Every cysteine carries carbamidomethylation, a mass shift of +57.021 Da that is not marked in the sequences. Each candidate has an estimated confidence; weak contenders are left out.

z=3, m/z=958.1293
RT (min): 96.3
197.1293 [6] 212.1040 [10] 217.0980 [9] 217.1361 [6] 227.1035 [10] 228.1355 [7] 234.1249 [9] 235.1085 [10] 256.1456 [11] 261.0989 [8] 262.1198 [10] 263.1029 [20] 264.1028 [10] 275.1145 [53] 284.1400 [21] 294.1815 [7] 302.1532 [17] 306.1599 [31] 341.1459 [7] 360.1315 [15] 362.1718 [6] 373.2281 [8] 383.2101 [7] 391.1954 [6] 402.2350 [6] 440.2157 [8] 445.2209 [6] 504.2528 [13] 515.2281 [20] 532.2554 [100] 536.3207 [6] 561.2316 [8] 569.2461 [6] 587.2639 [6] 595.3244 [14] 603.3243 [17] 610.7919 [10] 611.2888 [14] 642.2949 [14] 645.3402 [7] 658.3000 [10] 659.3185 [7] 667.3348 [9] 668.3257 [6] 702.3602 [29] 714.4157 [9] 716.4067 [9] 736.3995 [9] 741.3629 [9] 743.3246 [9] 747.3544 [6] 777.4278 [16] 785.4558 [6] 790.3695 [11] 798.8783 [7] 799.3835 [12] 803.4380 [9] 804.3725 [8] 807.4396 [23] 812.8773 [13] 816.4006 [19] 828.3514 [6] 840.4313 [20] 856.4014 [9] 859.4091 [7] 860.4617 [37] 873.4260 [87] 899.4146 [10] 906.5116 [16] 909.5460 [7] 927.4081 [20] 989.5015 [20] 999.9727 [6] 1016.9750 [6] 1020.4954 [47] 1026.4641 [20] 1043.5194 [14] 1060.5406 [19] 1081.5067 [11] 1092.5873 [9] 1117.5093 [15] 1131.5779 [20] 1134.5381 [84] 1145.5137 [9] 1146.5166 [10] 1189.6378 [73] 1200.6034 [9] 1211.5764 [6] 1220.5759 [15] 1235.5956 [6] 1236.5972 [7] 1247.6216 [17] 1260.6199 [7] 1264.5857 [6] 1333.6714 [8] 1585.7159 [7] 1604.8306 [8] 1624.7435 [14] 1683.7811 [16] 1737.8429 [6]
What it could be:
1) LGMVPGGEVPGMGALDMEAAEGSIVNNTR (probable, 90%)
Theoretical neutral mass: 2871.3565 Da
Intensity explained: 17%
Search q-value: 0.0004
Species: Chlamydomonas reinhardtii
Neutral mass: 2871.366 Da
Residues the ladder does not order: L1-M3, V4-E8, P10-M17, N26-R29
Labelled peaks: b_3-H2O 284.1400 | b_3 302.1532 | b_4-H2O 383.2101 | y_4 504.2528 | y_5 603.3243 | y_6 716.4067 | b_8 741.3629 | y_7 803.4380 | b_9 840.4313 | y_8 860.4617 | y_9 989.5015 | y_20²⁺ 1016.9750 | y_10-NH3 1043.5194 | y_10 1060.5406 | y_11 1131.5779 | b_14-H2O 1235.5956 | b_14-H2O iso1 1236.5972 | y_12 1260.6199

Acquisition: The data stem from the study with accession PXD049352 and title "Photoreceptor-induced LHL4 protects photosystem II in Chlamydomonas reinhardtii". Sample species: Chlamydomonas reinhardtii. Enzyme: trypsin. Spectrometer: Orbitrap Exploris 480.